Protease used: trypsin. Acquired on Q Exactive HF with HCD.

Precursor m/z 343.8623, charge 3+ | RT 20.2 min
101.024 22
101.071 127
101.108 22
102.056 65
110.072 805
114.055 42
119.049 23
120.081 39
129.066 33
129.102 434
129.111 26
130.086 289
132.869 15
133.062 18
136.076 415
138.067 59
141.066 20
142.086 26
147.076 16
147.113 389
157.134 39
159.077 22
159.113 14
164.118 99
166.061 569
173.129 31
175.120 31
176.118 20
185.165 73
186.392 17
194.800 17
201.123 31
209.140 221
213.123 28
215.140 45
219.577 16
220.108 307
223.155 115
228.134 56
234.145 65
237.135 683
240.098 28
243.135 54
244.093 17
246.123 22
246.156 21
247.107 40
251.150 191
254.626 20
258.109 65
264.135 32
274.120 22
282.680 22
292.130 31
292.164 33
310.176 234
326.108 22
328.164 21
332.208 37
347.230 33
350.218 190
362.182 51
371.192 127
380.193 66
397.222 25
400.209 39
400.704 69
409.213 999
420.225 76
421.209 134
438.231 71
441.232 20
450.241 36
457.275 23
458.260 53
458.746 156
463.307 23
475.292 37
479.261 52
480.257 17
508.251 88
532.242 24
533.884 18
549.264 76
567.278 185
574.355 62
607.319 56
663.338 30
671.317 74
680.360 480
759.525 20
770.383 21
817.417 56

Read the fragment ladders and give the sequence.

Neutral mass 1028.565 Da (precursor m/z 343.8623, 3+).

y ladder (C-terminus first), start = water + proton (19.018):
y1 147.113: +128.095 = K
y2 310.176: +163.063 = Y
y3 438.231: +128.055 = Q
y4 567.278: +129.047 = E
y5 680.360: +113.082 = L/I
y6 817.417: +137.057 = H
What is left from the last y ion to MH+: 212.16 = a gap (could be L/I + V, in either order)

We read the b series from the N-terminus, starting from a proton (1.007):
b 350.218: +349.211 = an unresolved gap
b 463.307: +113.089 = L/I

Combined: <212.16>HLEQYK. These steps give only the mass of each gap. Any L could be I.

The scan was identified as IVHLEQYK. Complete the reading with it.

212.16 Da is IV, whose residues add up to 212.152.
Calculated mass 1028.565 Da; observed 1028.565 Da.

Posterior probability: 0.99
Fragment annotation:
101.071 → imm(Q)
101.108 → imm(K)
102.056 → imm(E)
110.072 → imm(H)
129.102 → y1-H2O
130.086 → y1-NH3
136.076 → imm(Y)
147.076 → y2-NH3^2+
147.113 → y1
185.165 → a2
209.140 → internal VH-CO
215.140 → internal LE-CO
223.155 → internal HL-CO
237.135 → internal VH
240.098 → internal EQ-H2O
243.135 → internal LE
251.150 → internal HL
258.109 → internal EQ
264.135 → internal QY-CO
292.130 → internal QY
292.164 → y2-H2O
310.176 → y2
332.208 → b3-H2O
350.218 → b3
362.182 → internal HLE-H2O
371.192 → internal LEQ
380.193 → internal HLE
400.209 → y6-H2O^2+
400.704 → y6-NH3^2+
409.213 → y6^2+
420.225 → y3-H2O
421.209 → y3-NH3
438.231 → y3
458.746 → y7^2+
463.307 → b4
479.261 → internal VHLE
508.251 → internal HLEQ
549.264 → y4-H2O
567.278 → y4
663.338 → y5-NH3
680.360 → y5
817.417 → y6